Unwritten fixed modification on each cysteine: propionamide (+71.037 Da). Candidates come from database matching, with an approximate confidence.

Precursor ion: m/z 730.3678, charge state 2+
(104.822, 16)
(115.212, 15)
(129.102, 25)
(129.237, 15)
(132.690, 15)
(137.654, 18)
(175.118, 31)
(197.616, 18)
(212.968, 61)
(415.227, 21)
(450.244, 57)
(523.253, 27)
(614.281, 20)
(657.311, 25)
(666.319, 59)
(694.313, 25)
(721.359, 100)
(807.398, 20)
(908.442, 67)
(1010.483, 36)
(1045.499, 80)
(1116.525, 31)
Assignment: KSQAHTLEDFQR
Match confidence: firm, 99%
Modified residues: none; Cleavages seen: 7 of 11; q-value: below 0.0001; Protein match: 3-hydroxyacyl-CoA dehydrogenase type-2 (HSD17B10, O02691); Residues: 105-116; Protein's organism: Bos taurus; Order not fixed by the main ion series: S2-A4, E8-D9, F10-Q11
Interpreted peaks: 175.118 y(1); 415.227 b(4); 450.244 y(3); 523.253 y(8) 2+; 614.281 y(10)-NH3 2+; 657.311 y(11)-H2O 2+; 666.319 y(11) 2+; 694.313 y(5); 721.359 precursor-H2O 2+; 807.398 y(6); 908.442 y(7); 1010.483 b(9); 1045.499 y(8)

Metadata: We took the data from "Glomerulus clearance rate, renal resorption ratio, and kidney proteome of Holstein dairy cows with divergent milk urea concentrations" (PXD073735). The sample derives from Bos taurus. Sample details: strain: German Holstein; material: kidney cortex and medulla; medium: total mixed ration, 15% crude protein. The enzyme used for digestion was trypsin. The instrument in this experiment was Q Exactive HF.